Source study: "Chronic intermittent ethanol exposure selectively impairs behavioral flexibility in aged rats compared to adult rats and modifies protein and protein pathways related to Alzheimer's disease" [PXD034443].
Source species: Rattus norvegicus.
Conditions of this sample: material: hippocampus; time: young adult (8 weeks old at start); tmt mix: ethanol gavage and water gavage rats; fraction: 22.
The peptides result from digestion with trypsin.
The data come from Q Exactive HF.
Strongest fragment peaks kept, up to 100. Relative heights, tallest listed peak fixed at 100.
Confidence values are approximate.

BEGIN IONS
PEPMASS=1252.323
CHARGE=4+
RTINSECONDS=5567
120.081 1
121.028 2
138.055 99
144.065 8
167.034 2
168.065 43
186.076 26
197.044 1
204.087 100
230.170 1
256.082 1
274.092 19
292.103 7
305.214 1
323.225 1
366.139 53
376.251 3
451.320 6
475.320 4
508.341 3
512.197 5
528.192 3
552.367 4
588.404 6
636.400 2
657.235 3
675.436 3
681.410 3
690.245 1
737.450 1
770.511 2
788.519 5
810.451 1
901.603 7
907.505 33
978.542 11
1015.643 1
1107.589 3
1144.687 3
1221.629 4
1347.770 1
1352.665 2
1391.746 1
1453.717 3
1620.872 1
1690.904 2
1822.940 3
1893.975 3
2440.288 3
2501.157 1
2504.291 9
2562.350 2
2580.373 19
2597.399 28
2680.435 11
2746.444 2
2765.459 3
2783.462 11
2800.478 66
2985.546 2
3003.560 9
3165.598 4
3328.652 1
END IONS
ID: [TMTpro]-AVISLLNETMNEAPEETK[TMTpro] with an N-glycan of about 2409 Da, composition not settled (confidence 0.90)
Neutral mass: 5005.263 Da
Peak labels:
  138.06 ox HexNAc fragment
  144.07 ox HexNAc fragment
  168.07 ox HexNAc-2H2O
  186.08 ox HexNAc-H2O
  204.09 ox HexNAc
  274.09 ox NeuAc-H2O
  292.10 ox NeuAc
  305.21 tag ion
  366.14 ox HexHexNAc
  376.25 b1
  451.32 y1
  475.32 b2
  512.20 ox HexHexNAcFuc
  528.19 ox Hex2HexNAc
  552.37 y2
  588.40 b3
  657.24 ox HexHexNAcNeuAc
  675.44 b4
  681.41 y3
  770.51 b5-H2O
  788.52 b5
  810.45 y4
  901.60 b6
  907.51 y5
  978.54 y6
  1015.64 b7
  1107.59 y7
  1144.69 b8
  1221.63 y8
  1352.67 y9
  1453.72 y10
  1690.90 b13
  2597.40 Y0
  2800.48 Y1
  3003.56 Y2
  3165.60 Y3